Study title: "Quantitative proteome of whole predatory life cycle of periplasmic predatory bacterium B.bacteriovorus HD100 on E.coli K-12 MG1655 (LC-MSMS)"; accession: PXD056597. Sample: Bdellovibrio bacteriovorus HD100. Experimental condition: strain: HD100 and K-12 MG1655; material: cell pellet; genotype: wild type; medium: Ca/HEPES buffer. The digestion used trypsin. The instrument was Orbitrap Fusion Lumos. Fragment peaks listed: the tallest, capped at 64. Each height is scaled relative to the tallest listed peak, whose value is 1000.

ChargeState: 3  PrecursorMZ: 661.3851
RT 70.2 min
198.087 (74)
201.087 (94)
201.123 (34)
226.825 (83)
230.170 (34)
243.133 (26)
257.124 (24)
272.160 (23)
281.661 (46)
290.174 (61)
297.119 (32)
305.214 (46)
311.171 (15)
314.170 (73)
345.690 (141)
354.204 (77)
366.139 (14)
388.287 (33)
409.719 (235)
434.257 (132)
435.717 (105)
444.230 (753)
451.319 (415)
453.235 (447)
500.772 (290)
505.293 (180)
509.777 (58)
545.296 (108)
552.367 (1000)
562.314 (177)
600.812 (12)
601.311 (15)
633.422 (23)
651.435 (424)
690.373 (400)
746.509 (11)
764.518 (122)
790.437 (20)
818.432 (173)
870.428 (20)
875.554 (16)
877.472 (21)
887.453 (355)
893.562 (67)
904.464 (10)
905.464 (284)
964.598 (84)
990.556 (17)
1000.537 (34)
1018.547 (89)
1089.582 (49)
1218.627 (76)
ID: [TMTpro]-EAGQQSIAELVTK[TMTpro] (confidence 99%)
Precursor error: -0.3 ppm
Bond coverage: 12 of 12
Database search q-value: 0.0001
Protein: Nitrogen fixation specific regulatory protein NifA (nifA, Q6MRD2)
Protein positions: 76-88
Species: Bdellovibrio bacteriovorus
Neutral mass: 1981.133 Da
Matched peaks:
* 451.32 = y1
* 552.37 = y2
* 651.44 = y3
* 764.52 = y4
* 893.56 = y5
* 964.60 = y6
* 434.26 = b1
* 505.29 = b2
* 562.31 = b3
* 690.37 = b4
* 818.43 = b5
* 905.46 = b6
* 1018.55 = b7
* 1089.58 = b8
* 1218.63 = b9
* 633.42 = y3-H2O
* 746.51 = y4-H2O
* 875.55 = y5-H2O
* 887.45 = b6-H2O
* 1000.54 = b7-H2O
* 790.44 = a5
* 877.47 = a6
* 990.56 = a7
* 201.09 = internal AE
* 201.12 = internal SI
* 243.13 = internal EL
* 257.12 = internal QQ
* 272.16 = internal SIA
* 314.17 = internal IAE
* 305.21 = cleaved tag